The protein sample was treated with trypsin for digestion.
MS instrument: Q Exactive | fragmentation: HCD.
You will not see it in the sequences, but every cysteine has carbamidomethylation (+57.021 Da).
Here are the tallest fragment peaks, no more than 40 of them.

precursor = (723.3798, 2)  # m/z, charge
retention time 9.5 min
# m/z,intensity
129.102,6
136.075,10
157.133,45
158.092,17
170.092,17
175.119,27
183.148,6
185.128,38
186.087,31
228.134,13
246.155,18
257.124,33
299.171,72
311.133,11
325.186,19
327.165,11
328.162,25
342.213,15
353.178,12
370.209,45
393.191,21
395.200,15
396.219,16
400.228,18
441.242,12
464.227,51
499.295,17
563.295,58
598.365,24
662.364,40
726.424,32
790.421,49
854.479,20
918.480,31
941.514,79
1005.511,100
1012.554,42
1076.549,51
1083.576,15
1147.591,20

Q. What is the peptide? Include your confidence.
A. ALNAASQQVVAM[Oxidation]AR [confident, 99%]

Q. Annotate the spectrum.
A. 157.133 (a2) | 158.092 (y1-NH3) | 175.119 (y1) | 185.128 (b2) | 186.087 (internal NA) | 228.134 (internal LN) | 246.155 (y2) | 257.124 (internal QQ) | 299.171 (b3) | 342.213 (a4) | 353.178 (b4-NH3) | 370.209 (b4) | 393.191 (y3) | 400.228 (y4-CH4SO) | 441.242 (b5) | 464.227 (y4) | 499.295 (y5-CH4SO) | 563.295 (y5) | 598.365 (y6-CH4SO) | 662.364 (y6) | 726.424 (y7-CH4SO) | 790.421 (y7) | 854.479 (y8-CH4SO) | 918.480 (y8) | 941.514 (y9-CH4SO) | 1005.511 (y9) | 1012.554 (y10-CH4SO) | 1076.549 (y10) | 1147.591 (y11)

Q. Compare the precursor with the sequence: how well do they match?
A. Computed m/z 723.3801, giving -0.4 ppm error.